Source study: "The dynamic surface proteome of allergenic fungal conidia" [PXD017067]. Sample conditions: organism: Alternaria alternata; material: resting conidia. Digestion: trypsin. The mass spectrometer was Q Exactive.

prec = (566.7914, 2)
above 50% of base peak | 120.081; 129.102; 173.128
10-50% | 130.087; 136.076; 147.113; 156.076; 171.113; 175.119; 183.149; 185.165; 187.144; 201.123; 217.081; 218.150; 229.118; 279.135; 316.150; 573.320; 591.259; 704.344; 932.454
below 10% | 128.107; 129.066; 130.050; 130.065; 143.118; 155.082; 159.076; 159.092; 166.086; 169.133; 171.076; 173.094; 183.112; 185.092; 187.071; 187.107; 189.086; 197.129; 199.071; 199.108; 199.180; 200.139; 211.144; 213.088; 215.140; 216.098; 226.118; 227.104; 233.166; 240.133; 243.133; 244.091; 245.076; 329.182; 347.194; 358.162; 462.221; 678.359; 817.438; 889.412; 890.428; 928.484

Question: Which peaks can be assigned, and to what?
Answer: y1 +K 147.113, y2 +A 218.150, y3 +E 347.194, y4 +D 462.221, y5 +E 591.259, y6 +I 704.344, y7 +I 817.438, y8 +D 932.454, b2 +SI 201.123, b3 +D 316.150, y1-18 129.102, y1-17 130.087, y2-18 200.139, y3-18 329.182, b2-18 183.112, a2 173.128, internal IED 358.162

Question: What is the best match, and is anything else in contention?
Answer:
  SIDIIEDEAK, probability 0.99

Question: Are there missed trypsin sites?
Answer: No site was missed.

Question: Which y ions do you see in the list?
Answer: y1, y2, y3, y4, y5, y6, y7 and y8.

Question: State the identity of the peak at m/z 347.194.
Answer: The m/z 347.194 peak is y3, meaning the last 3 residues (EAK), charge 1+.